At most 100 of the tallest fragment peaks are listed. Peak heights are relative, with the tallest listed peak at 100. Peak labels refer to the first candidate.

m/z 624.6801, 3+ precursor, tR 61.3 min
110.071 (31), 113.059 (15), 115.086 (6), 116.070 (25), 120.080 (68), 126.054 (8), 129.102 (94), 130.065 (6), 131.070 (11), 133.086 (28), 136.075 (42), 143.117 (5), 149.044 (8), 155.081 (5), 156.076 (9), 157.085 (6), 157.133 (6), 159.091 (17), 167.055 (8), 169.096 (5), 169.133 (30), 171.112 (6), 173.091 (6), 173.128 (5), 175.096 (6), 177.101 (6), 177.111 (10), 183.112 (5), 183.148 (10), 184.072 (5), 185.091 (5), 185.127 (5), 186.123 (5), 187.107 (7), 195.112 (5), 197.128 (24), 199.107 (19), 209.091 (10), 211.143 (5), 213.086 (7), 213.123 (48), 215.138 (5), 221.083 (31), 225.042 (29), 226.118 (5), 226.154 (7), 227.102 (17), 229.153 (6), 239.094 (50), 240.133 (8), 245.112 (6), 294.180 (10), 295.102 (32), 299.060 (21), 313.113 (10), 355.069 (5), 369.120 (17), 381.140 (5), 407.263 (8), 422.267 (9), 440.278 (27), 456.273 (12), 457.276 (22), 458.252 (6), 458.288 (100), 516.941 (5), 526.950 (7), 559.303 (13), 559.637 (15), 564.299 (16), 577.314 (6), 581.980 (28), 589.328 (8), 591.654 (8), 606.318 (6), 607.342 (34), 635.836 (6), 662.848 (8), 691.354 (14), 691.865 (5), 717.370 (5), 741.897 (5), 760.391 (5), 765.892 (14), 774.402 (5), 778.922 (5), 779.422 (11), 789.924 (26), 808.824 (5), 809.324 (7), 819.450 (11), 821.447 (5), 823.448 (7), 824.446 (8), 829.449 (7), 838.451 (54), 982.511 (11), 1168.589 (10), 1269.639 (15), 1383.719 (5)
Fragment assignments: 577.314 y5; 691.354 y6; 819.450 y7; 982.511 y8; 1168.589 y9; 1269.639 y10; 691.865 y11++; 789.924 y13++; 526.950 y13+++; 838.451 y14++; 591.654 y15+++; 197.128 b2; 294.180 b3; 215.138 y2-H2O; 559.303 y5-H2O; 829.449 y14-H2O++; 169.133 a2; 407.263 int. PPVI; 458.252 int. GRMI; 136.075 immonium Y; 159.091 immonium W
Sequence: VPPPVITWYKNGRMIT - 0.99
PTMs: none | Monoisotopic mass: 1871.0128 Da | Precursor error: +3.0 ppm | Explained intensity: 22% | Protein match: Hemicentin-1 (HMCN1, Q96RW7) | Residues: 3086-3101 | Organism: Homo sapiens | Neutral mass: 1871.018 Da | Residues whose order the peaks leave open: P4-V5, G12-T16

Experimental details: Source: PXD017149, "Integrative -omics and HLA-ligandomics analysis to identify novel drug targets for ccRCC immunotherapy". Sample origin: Homo sapiens. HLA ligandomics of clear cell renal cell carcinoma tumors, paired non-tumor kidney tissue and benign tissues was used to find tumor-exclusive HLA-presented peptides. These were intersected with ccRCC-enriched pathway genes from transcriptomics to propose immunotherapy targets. Recorded for this sample: material: tumor tissue; clinical group: clear cell renal cell carcinoma; extract: HLA class II peptides (Tü39 and L243 immunoprecipitation). No enzymatic digestion preceded the measurement of these peptides. Fragmentation by HCD; spectra measured on LTQ Orbitrap.